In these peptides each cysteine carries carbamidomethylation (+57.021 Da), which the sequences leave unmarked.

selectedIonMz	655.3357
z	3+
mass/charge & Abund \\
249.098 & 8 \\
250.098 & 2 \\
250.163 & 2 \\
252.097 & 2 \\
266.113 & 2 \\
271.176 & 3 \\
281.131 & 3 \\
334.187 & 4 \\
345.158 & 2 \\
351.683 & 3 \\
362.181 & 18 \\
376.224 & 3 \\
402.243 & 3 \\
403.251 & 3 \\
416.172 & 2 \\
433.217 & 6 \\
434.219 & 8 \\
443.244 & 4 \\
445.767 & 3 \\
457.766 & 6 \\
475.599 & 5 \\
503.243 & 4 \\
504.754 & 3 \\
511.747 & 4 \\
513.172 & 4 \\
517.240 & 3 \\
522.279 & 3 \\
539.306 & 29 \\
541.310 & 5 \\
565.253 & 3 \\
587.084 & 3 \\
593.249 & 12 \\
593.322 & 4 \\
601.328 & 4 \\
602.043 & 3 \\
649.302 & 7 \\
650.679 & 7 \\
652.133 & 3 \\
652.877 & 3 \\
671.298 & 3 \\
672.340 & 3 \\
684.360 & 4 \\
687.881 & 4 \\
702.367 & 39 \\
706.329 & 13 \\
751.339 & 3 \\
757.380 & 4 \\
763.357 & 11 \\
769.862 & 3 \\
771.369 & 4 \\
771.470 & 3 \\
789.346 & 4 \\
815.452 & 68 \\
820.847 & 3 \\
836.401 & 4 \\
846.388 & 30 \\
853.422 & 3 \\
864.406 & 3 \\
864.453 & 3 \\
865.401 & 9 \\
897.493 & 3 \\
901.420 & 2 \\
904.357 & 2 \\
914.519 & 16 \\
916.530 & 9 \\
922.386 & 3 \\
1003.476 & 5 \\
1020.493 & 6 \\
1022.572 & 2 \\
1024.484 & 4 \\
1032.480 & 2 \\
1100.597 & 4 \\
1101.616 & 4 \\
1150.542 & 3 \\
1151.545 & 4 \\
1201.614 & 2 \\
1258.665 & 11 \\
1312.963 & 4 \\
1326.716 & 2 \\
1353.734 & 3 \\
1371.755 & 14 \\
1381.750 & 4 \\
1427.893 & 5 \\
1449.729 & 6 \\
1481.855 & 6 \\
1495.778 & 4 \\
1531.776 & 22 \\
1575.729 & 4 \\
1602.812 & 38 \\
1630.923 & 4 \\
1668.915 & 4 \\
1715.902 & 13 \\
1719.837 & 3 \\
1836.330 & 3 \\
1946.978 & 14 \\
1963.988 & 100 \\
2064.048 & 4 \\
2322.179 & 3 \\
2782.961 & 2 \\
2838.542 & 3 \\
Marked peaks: b2 (249.098), y2-NH3 (271.176), a3 (334.187), b3-NH3 (345.158), y5²⁺ (351.683), b3 (362.181), int VLY (376.224), y3 (402.243), b4 (433.217), y7²⁺ (457.766), b9-NH3²⁺ (517.240), y4-NH3 (522.279), y4 (539.306), a5 (565.253), b5 (593.249), y9²⁺ (601.328), y5 (702.367), b6 (706.329), y12-H2O²⁺ (757.380), b7 (763.357), y6 (815.452), b8-H2O (846.388), b8 (864.406), y7-NH3 (897.493), y7 (914.519), b9-H2O (1032.480), y8 (1100.597), y10 (1258.665), y11-H2O (1353.734), y11 (1371.755), y12 (1531.776), y13 (1602.812), y14 (1715.902), parent (1963.988)
First choice: (-17.03)-QHLACLGTWVLYHNLR 99%
Modified residues: cyclisation to pyroglutamate on the N-terminus; Formula: C90H134N26O22S; Precursor error: -1.7 ppm; Protein's organism: Mus musculus; Precursor neutral mass: 1962.985 Da; Order taken from the database: Q1-H2, N14-R16

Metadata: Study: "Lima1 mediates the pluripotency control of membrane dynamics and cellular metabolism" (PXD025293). Organism: Mus musculus. The study examines the role of Lima1 in mouse embryos and pluripotent stem cells, including its control by the naive pluripotency circuit and its function in membrane blebbing and mitochondrial energetics. This proteomics dataset identifies potential Lima1 interactors by proximity-dependent biotinylation followed by enrichment of biotinylated peptides. Sample conditions: treatment: proximity-dependent biotinylation of Lima1 interactors; extract: anti-biotin antibody enrichment of biotinylated peptides. Digestion protease: trypsin. Instrument for these spectra: timsTOF Pro. Multiply charged fragments may be listed at their singly charged m/z, since the data were charge-deconvoluted.